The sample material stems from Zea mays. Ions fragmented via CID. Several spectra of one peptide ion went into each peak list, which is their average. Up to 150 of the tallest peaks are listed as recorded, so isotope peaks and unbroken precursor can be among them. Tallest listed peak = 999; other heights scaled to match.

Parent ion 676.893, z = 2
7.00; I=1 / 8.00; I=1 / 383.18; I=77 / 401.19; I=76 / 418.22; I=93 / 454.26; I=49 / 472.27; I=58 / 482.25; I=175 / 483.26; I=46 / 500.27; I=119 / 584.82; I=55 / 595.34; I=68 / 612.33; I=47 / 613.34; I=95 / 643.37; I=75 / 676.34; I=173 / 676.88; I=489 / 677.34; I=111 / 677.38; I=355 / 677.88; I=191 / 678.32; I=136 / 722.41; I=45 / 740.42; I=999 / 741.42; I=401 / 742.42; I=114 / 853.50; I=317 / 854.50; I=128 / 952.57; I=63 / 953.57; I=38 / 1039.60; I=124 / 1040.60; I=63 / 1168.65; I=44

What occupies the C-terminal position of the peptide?
The residue is lysine (K).

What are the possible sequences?
ALESVLPPKPSSK, probability 0.99

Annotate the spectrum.
- 418.22: y4
- 643.37: y6
- 740.42: y7
- 853.50: y8
- 952.57: y9
- 1039.60: y10
- 1168.65: y11
- 584.82: y11(2+)
- 401.19: b4
- 500.27: b5
- 613.34: b6
- 722.41: y7-18
- 383.18: b4-18
- 482.25: b5-18
- 595.34: b6-18
- 472.27: a5
- 676.88: precursor(2+)
- 483.26: b5-18 isotope
- 677.38: precursor(2+) isotope
- 677.88: precursor(2+) 2nd isotope
- 741.42: y7 isotope
- 742.42: y7 2nd isotope
- 854.50: y8 isotope
- 953.57: y9 isotope
- 1040.60: y10 isotope

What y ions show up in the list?
y4, y6, y7, y8, y9, y10 and y11.